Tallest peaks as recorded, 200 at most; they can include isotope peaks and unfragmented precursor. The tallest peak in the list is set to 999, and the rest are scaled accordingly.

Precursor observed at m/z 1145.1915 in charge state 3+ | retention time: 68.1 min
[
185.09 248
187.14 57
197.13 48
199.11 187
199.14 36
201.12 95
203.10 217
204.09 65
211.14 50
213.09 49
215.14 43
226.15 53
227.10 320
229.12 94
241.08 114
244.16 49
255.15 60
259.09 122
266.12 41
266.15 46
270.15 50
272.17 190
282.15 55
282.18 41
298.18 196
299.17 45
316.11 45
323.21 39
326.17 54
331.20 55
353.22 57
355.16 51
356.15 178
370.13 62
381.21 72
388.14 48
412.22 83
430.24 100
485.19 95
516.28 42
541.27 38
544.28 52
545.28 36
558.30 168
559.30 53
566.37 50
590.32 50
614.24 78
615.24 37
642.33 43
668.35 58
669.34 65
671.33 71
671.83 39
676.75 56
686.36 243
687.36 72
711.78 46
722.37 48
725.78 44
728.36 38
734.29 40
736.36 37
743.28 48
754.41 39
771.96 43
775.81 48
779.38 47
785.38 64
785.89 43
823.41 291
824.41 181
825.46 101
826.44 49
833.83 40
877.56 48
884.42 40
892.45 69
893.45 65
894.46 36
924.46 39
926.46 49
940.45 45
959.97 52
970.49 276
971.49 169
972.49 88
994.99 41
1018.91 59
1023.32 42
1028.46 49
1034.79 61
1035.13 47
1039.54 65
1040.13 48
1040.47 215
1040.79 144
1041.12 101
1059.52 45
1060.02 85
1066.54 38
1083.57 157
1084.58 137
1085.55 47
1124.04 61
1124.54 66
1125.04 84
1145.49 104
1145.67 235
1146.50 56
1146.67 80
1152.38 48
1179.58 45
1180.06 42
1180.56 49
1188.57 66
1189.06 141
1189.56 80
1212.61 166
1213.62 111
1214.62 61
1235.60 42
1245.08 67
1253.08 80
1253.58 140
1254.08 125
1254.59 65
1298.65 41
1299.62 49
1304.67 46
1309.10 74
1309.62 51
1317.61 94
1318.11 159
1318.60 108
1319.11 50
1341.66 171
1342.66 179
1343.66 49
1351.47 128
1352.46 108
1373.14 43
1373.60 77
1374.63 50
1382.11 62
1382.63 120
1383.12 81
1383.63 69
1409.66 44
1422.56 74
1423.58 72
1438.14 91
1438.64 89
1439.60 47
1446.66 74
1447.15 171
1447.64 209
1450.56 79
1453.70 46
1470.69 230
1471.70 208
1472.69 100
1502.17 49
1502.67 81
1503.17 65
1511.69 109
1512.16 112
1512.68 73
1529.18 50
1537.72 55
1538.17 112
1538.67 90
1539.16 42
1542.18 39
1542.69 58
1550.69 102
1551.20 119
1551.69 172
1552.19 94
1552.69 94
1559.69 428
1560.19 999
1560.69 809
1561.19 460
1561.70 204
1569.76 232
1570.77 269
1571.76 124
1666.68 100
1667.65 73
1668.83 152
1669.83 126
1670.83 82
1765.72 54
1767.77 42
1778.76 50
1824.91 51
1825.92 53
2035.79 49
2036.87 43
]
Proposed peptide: TTIPEEEEEEEEAAGVVVEEELFHQQGTPR, carrying a sodium ion in place of a proton (+21.982 Da) at an undetermined site (confidence 90%)
From protein: Lamin-B1 (LMNB1, P20700)
Residues: 548-577
Neutral mass: 3432.553 Da
Interpreted peaks:
b2-H2O	185.09
int TI-CO	187.14
int TI-H2O	197.13
int TP	199.11
int VV	199.14
int VE-CO	201.12
b2	203.10
int IP	211.14
int TI	215.14
int PE	227.10
int VE	229.12
int EE-H2O	241.08
y2-NH3	255.15
int EE	259.09
int HQ	266.12
y2	272.17
b3-H2O	298.18
int AAGV	299.17
int PEE	356.15
int EEE-H2O	370.13
int EEE	388.14
y7 2+	412.22
y4	430.24
int PEEE	485.19
y5-NH3	541.27
y5	558.30
y5 M+1	559.30
int PEEEE	614.24
int PEEEE M+1	615.24
y6-H2O	668.35
y6-NH3	669.34
b6	671.33
y6	686.36
y6 M+1	687.36
int PEEEEE	743.28
y13 2+	785.38
y7	823.41
y7 M+1	824.41
y8	970.49
y8 M+1	971.49
y8 M+2	972.49
y27 3+	1040.13
y19 2+	1059.52
y19 2+ M+1	1060.02
y9-NH3	1066.54
y9	1083.57
y9 M+1	1084.58
y20 2+	1124.04
y20 2+ M+1	1124.54
y20 2+ M+2	1125.04
y21-H2O 2+	1179.58
y21-NH3 2+	1180.06
y21-NH3 2+ M+1	1180.56
y21 2+	1188.57
y21 2+ M+1	1189.06
y21 2+ M+2	1189.56
y10	1212.61
y10 M+1	1213.62
y10 M+2	1214.62
y22 2+	1253.08
y22 2+ M+1	1253.58
y22 2+ M+2	1254.08
y22 2+ M+3	1254.59
y23-NH3 2+	1309.10
y23 2+	1317.61
y23 2+ M+1	1318.11
y23 2+ M+2	1318.60
y23 2+ M+3	1319.11
y11	1341.66
y11 M+1	1342.66
y11 M+2	1343.66
y24-H2O 2+	1373.14
y24-NH3 2+	1373.60
b24 2+	1374.63
y24 2+	1382.11
y25-NH3 2+	1438.14
y25-NH3 2+ M+1	1438.64
y25 2+	1446.66
y25 2+ M+1	1447.15
y25 2+ M+2	1447.64
y12-NH3	1453.70
y12	1470.69
y12 M+1	1471.70
y12 M+2	1472.69
y26-H2O 2+	1502.17
y26-H2O 2+ M+1	1502.67
y26-H2O 2+ M+2	1503.17
y27-H2O 2+	1550.69
y27-H2O 2+ M+1	1551.20
y27-H2O 2+ M+2	1551.69
y27-H2O 2+ M+3	1552.19
y27 2+	1559.69
y27 2+ M+1	1560.19
y27 2+ M+2	1560.69
y27 2+ M+3	1561.19
y13	1569.76
y13 M+1	1570.77
y13 M+2	1571.76
b15	1666.68
y14	1668.83
y14 M+1	1669.83
y14 M+2	1670.83
b16	1765.72
y16	1824.91
y16 M+1	1825.92

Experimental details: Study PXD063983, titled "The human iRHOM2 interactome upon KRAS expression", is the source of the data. The sample material stems from Homo sapiens. Experimental condition: material: cells (anti-HA immunoprecipitate); genotype: HA-iRhom2 wild type; treatment: GFP control; medium: DMEM high glucose with 10% FBS; extract: anti-HA pull-down, on-bead tryptic digest. Digestion of the proteins employed trypsin. The mass spectrometer used was Q Exactive, with HCD as the fragmentation method.